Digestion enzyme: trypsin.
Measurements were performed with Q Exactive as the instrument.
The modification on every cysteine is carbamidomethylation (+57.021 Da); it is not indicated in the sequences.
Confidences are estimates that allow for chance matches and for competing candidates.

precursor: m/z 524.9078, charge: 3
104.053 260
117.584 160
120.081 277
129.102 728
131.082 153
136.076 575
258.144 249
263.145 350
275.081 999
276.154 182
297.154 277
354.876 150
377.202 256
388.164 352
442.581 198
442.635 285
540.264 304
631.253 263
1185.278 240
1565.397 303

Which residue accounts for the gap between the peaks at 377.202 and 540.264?
Taking the difference yields 163.062, in agreement with tyrosine (Y), residue mass 163.063.

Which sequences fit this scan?
1. NCIQDLSAMYTEK (0.99)

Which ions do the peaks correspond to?
- y2, 276.15
- y3, 377.20
- y4, 540.26
- b2, 275.08
- b3, 388.16
- b5, 631.25
- y1-H2O, 129.10
- y2-H2O, 258.14
- imm. M, 104.05
- imm. Y, 136.08

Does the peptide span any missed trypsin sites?
Count: 0.

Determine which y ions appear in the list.
y2, y3 and y4.

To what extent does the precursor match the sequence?
Compared with the calculated m/z (524.9059), the error amounts to +3.6 ppm.

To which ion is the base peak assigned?
m/z 275.081 is b2: the first 2 residues (NC), charge 1+.